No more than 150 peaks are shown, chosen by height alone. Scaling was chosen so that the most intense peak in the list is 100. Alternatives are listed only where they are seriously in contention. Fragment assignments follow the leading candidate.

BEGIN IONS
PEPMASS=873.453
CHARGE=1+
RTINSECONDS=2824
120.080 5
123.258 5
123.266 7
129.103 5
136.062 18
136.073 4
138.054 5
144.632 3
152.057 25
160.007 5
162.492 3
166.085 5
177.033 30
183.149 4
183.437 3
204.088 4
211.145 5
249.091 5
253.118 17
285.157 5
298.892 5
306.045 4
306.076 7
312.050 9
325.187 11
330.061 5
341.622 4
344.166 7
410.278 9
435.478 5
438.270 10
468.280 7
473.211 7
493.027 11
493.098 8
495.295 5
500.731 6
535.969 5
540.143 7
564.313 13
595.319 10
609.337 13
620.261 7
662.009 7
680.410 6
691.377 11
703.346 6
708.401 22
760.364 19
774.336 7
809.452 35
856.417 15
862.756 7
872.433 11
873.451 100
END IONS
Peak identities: y7+ 760.364; b2+ +IP 211.145; b3+ +N 325.187; b4+ +I 438.270; b5+ +G 495.295; b6+ +N 609.337; b7+ +V 708.401; b7-NH3+ 691.377; a2+ 183.149; a4+ 410.278; a7+ 680.410; p-CH4SO+ 809.452; p-NH3+ 856.417; p+ 873.451; internal-NIG 285.157; internal-PNIGNV 595.319
Candidate: IPNIGNVM[+15.9949] (0.99)
Mods: oxidation on M8 | Formula: C37H64N10O12S | Calculated monoisotopic mass: 872.4426 Da | Cleavages seen: 7 of 7 | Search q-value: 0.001 | Organism: Homo sapiens | Observed mass: 872.446 Da | Stretches of unproven order: none

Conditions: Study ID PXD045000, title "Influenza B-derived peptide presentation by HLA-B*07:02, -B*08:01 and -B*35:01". This sample is of Homo sapiens origin. The spectra come from peptides that were not subjected to protease digestion. MS/MS acquired on Q Exactive.